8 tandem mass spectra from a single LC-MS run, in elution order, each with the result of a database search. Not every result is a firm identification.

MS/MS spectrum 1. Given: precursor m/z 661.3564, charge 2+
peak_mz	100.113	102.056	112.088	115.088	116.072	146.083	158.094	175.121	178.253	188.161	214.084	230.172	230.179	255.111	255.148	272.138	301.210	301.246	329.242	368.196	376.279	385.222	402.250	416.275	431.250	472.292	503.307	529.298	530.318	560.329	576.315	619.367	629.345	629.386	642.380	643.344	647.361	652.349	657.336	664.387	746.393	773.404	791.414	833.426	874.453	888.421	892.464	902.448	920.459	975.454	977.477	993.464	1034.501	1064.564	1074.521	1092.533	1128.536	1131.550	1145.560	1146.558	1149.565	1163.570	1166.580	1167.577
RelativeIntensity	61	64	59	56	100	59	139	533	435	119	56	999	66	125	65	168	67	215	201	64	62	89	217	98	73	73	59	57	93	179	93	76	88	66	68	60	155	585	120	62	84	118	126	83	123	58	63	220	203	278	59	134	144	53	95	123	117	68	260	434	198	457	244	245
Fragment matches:
imm. E	102.056
imm. R-NH3	112.088
y(1)-NH3	158.094
y(1)	175.121
intact tag	230.172
y(4)-NH3	385.222
y(4)	402.250
b(3)	431.250
b(4)	530.318
y(6)	576.315
precursor-H2O 2+	652.349
b(6)	746.393
b(7)	833.426
a(8)	892.464
b(8)-H2O	902.448
b(8)	920.459
b(9)	977.477
b(10)	1034.501
Proposed peptides:
- [+229.1629]-GGSVSESSGGLR, near certain, 99%
Molecular formula: C50[13C]4H93N16[15N]O21
Precursor mass error: +11.0 ppm
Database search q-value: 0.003

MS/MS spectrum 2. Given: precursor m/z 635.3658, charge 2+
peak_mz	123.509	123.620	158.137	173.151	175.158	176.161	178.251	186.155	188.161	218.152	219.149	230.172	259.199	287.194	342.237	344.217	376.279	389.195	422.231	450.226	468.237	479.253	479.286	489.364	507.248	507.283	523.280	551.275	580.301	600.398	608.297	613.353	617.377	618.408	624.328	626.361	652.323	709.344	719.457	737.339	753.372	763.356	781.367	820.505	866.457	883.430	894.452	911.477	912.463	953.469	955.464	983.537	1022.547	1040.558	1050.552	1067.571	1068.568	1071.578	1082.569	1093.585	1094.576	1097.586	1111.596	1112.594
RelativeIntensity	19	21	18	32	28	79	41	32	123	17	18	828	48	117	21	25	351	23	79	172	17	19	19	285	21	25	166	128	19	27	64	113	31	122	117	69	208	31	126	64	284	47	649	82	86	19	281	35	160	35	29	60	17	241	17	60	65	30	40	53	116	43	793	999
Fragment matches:
intact tag	230.172
a(1)	259.199
b(1)	287.194
y(1)	376.279
a(2)	422.231
b(2)	450.226
y(2)	489.364
a(3)	523.280
b(3)	551.275
y(3)-H2O	600.398
y(3)	618.408
a(4)	624.328
precursor-H2O 2+	626.361
b(4)	652.323
y(4)	719.457
a(5)	753.372
b(5)-H2O	763.356
b(5)	781.367
y(5)	820.505
a(6)	866.457
b(6)	894.452
y(6)	983.537
Proposed peptides:
- [+229.1629]-GM[+31.9898]TTELK[+229.1629], very likely, 90%
Molecular formula: C48[13C]8H98N10[15N]2O18S
Precursor mass error: +9.3 ppm
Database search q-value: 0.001

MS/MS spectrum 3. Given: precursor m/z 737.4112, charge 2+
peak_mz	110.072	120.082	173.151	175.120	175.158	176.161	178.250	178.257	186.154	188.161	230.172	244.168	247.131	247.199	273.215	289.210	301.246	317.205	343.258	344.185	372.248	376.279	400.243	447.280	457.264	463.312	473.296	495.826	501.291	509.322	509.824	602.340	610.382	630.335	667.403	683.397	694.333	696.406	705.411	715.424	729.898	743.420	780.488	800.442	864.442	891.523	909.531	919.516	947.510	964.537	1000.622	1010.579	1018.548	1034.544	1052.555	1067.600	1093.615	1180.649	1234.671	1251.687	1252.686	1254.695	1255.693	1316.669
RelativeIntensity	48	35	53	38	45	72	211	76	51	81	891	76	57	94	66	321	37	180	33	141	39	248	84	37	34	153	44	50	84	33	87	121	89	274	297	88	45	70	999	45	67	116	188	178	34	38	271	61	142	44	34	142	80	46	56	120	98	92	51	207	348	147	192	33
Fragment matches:
imm. F	120.082
intact tag	230.172
a(1)	289.210
b(1)	317.205
int(TEL)	344.185
y(1)	376.279
b(2)-CH4SO	400.243
y(2)	463.312
b(3)-CH4SO	501.291
y(3)	610.382
b(4)-CH4SO	630.335
y(4)	667.403
b(4)	694.333
precursor-CH4SO 2+	705.411
b(5)-CH4SO	743.420
y(5)	780.488
b(6)-CH4SO	800.442
b(6)	864.442
y(6)-H2O	891.523
y(6)	909.531
b(7)-CH4SO	947.510
y(7)	1010.579
b(8)-CH4SO	1034.544
y(8)-CH4SO	1093.615
Proposed peptides:
- [+229.1629]-SM[+15.9949]TELGFSK[+229.1629], near certain, 99%
Molecular formula: C59[13C]8H110N12[15N]2O20S
Precursor mass error: +8.7 ppm
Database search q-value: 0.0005

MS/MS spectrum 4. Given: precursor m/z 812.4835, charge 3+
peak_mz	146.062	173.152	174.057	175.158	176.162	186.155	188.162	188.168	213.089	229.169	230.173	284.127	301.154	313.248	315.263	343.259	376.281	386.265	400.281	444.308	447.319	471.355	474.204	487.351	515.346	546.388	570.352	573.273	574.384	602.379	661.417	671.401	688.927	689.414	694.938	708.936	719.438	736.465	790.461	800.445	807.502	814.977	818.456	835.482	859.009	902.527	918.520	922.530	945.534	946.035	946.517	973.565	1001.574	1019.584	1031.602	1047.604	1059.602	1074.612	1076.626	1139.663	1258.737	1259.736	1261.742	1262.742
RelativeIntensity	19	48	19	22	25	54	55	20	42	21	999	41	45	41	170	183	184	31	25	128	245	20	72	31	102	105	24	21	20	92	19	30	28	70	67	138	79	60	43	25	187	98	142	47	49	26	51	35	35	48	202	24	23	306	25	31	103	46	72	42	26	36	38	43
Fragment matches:
int(PD)	213.089
intact tag	230.173
int(PDA)	284.127
a(1)	315.263
b(1)	343.259
y(1)	376.281
b(2)	444.308
y(2)	447.319
int(LK[+229.1629])	471.355
int(PDAW[+3.9949])	474.204
a(3)	487.351
b(3)	515.346
y(3)	546.388
int(K[+229.1629]PD)	570.352
int(PDAW[+3.9949]V)	573.273
a(4)	574.384
b(4)	602.379
a(5)	661.417
b(5)-H2O	671.401
y(8) 2+	688.927
b(5)	689.414
b(9) 2+	708.936
y(4)-NH3	719.438
y(4)	736.465
a(6)	790.461
b(6)-H2O	800.445
y(5)	807.502
b(11) 2+	814.977
b(6)	818.456
a(7)	918.520
y(6)	922.530
b(13) 2+	945.534
b(13) 2+ isotope	946.035
b(7)	946.517
y(7)-H2O	1001.574
y(7)	1019.584
a(8)	1031.602
b(8)	1059.602
Proposed peptides:
- [+229.1629]-ITASSEQLK[+229.1629]PDAW[+3.9949]VAK[+229.1629], very likely, 90%
Molecular formula: C101[13C]12H186N23[15N]3O32
Precursor mass error: +10.1 ppm
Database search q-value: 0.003

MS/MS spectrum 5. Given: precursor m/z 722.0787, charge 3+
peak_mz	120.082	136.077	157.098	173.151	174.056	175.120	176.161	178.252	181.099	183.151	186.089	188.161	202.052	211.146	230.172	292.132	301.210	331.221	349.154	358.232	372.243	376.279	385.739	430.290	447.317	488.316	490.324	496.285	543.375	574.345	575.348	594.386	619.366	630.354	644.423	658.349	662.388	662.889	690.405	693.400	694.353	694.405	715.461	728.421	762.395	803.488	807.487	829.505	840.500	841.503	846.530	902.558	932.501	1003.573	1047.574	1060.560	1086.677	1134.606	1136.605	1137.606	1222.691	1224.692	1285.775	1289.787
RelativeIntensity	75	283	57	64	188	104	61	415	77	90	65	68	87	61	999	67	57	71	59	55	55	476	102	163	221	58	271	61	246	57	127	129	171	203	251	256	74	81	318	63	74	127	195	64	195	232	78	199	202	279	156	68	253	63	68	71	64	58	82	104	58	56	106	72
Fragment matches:
intact tag	230.172
y(1)	376.279
b(2)	430.290
y(2)	490.324
b(3)	543.375
y(3)	619.366
b(4)	644.423
y(4)	690.405
b(5)	715.461
y(5)	803.488
b(6)	829.505
y(6)	902.558
b(7)	1047.574
b(8)	1134.606
Proposed peptides:
- [+229.1629]-SIITANW[+31.9898]SQVIAENK[+229.1629], very likely, 90%
Molecular formula: C90[13C]8H160N22[15N]2O30
Precursor mass error: +9.3 ppm
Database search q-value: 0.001

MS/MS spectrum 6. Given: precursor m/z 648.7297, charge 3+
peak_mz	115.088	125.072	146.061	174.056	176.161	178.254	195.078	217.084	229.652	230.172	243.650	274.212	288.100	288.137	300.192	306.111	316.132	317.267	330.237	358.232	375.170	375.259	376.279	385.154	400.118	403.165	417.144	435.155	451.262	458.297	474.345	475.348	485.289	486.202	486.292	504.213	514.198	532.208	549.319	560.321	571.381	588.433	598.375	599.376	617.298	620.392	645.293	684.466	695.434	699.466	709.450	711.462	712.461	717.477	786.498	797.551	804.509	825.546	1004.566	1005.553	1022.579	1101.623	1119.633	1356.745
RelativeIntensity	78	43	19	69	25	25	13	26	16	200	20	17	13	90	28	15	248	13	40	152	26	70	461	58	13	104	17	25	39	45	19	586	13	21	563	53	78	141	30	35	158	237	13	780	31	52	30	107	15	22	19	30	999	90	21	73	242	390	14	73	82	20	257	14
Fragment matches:
int(SE)	217.084
intact tag	230.172
int(W[+31.9898]S-H2O)	288.100
int(PW[+31.9898]-CO)	288.137
int(W[+31.9898]S)	306.111
int(PW[+31.9898])	316.132
a(1)	330.237
b(1)	358.232
y(1)	376.279
int(PW[+31.9898]S-H2O)	385.154
int(PW[+31.9898]S)	403.165
int(W[+31.9898]SE-H2O)	417.144
int(W[+31.9898]SE)	435.155
a(2)	458.297
y(2)	475.348
b(2)	486.292
int(PW[+31.9898]SE)	532.208
y(7) 2+	560.321
a(3)	571.381
y(3)	588.433
b(3)	599.376
int(PW[+31.9898]SEI)	645.293
a(4)	684.466
b(4)-NH3	695.434
y(4)-H2O	699.466
b(4)	712.461
y(4)	717.477
y(5)-H2O	786.498
a(5)	797.551
y(5)	804.509
b(5)	825.546
y(6)-H2O	1004.566
y(6)-NH3	1005.553
y(6)	1022.579
y(7)-H2O	1101.623
y(7)	1119.633
b(9)	1356.745
Proposed peptides:
- [+229.1629]-QQLLIPW[+31.9898]SEIVK[+229.1629], very likely, 90%
Molecular formula: C85[13C]8H152N18[15N]2O24
Precursor mass error: +9.0 ppm
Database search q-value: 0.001

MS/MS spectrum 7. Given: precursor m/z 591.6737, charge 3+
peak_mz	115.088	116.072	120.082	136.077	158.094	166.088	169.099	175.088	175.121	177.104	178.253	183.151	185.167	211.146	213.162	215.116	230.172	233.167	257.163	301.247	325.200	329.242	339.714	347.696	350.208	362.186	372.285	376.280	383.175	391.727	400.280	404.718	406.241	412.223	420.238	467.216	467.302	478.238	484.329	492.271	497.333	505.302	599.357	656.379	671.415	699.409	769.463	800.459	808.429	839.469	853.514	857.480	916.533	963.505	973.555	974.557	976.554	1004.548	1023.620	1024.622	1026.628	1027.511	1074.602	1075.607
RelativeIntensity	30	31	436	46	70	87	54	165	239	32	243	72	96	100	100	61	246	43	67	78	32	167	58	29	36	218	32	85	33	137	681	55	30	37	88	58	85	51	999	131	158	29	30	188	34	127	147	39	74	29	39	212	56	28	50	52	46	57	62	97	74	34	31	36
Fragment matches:
imm. F	120.082
y(1)-NH3	158.094
int(AP)	169.099
y(1)	175.121
int(PI-CO)	183.151
int(IV-CO)	185.167
int(PI)	211.146
int(IV)	213.162
intact tag	230.172
y(2)-NH3	257.163
a(1)	301.247
b(1)	329.242
a(2)	372.285
b(2)	400.280
y(4)-NH3	467.302
y(4)	484.329
b(3)	497.333
y(5)	599.357
y(6)	656.379
a(4)	671.415
b(4)	699.409
y(7)	769.463
b(5)	800.459
b(6)-H2O	839.469
b(6)	857.480
y(8)	916.533
y(9)	973.555
y(9) isotope	974.557
a(7)	976.554
b(7)	1004.548
y(10)	1074.602
y(10) isotope	1075.607
Proposed peptides:
- [+229.1629]-VAPW[+15.9949]TGFLGDPIVR, likely, 75%
- something unlisted, long shot, 25%

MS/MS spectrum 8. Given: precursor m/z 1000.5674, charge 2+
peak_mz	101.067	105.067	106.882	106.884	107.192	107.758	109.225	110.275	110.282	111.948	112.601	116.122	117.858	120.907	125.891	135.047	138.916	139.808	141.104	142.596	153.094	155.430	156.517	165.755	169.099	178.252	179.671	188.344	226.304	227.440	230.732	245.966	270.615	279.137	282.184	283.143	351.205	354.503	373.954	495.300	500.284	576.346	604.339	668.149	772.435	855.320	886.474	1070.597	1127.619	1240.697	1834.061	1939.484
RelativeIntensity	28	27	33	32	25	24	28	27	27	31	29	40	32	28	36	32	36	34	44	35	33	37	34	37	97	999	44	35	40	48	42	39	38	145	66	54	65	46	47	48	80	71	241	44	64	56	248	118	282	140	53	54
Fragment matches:
y(2)	279.137
int(LPA)	282.184
int(PAN)	283.143
a(3)	576.346
b(3)	604.339
b(5)	772.435
b(6)	886.474
b(8)	1070.597
b(9)	1127.619
b(10)	1240.697
Proposed peptides:
- [+229.1629]-C[+57.0215]TLPANLAGLPALSLPY, very likely, 90%
Molecular formula: C89[13C]4H151N20[15N]O25S
Precursor mass error: +9.4 ppm
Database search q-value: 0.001

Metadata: The sample is from Desulfitobacterium hafniense DCB-2. Experimental condition: strain: DCB-2; material: cells; extract: OFF-Gel peptide fraction; fraction: 07. The peptides come from proteins digested with trypsin. The spectra come from Orbitrap Fusion Lumos, and fragmentation was by HCD.